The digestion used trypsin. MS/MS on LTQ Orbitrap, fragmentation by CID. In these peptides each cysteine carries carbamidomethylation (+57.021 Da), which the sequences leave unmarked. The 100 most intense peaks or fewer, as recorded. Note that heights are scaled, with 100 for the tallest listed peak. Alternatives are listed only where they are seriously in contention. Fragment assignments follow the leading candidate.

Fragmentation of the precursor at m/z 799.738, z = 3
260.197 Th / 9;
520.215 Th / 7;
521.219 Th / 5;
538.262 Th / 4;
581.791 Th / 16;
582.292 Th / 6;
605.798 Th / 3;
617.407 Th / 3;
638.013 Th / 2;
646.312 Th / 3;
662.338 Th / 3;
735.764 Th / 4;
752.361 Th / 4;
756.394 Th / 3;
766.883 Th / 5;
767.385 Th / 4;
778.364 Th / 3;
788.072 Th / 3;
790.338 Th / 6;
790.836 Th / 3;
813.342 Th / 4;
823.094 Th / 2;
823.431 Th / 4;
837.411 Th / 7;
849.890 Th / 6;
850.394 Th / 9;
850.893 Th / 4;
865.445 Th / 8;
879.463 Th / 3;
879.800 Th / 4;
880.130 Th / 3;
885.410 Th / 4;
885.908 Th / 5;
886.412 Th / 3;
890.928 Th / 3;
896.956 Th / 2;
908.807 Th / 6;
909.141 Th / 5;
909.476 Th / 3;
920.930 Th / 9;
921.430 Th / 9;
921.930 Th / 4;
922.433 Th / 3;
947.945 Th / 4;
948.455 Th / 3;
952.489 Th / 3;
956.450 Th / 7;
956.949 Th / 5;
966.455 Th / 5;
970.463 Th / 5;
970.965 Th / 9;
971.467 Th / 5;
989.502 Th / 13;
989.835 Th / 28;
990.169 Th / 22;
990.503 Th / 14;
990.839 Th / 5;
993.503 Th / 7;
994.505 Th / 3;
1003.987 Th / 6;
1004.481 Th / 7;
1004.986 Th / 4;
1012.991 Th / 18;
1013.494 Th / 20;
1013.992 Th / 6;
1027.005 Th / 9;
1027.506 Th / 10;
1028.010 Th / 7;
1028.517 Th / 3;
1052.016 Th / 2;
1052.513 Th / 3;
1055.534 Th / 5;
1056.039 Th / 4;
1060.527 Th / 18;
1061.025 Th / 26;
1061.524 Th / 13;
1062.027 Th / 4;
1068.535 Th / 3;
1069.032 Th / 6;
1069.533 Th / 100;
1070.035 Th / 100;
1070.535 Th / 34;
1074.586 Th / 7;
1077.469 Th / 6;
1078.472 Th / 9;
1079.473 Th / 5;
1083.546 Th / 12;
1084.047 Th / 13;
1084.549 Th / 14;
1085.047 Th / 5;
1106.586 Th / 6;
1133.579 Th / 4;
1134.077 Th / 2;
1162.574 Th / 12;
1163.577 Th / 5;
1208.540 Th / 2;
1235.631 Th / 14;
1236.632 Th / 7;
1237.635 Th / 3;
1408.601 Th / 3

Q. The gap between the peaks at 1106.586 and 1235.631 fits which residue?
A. The distance between the peaks is 129.045, which fits the residue mass of glutamate (E), 129.043.

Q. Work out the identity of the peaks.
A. 538.26 y4; 837.41 y7 +GEL; 966.46 y8 +E; 1162.57 y10 +PV; 581.79 y10^2; 646.31 y11^2 +E; 766.88 y13^2 +QI; 823.43 y14^2 +L; 896.96 y15^2 +F; 752.36 b7; 865.45 b8 +L; 993.50 b9 +Q; 1106.59 b10 +I; 1235.63 b11 +E; 582.29 y10^2 13C; 767.39 y13^2 13C; 994.51 b9 13C; 1163.58 y10 13C; 1236.63 b11 13C; 1237.64 b11 13C2

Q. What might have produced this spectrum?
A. YVGDVAFLQIEPVEGELNYNK [99%]

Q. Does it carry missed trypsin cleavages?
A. No missed sites.

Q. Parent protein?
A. tRNA-binding domain-containing protein (pheT_3, A0A0Z0XGB4), residues 9 to 29 (shared; other genes: 4).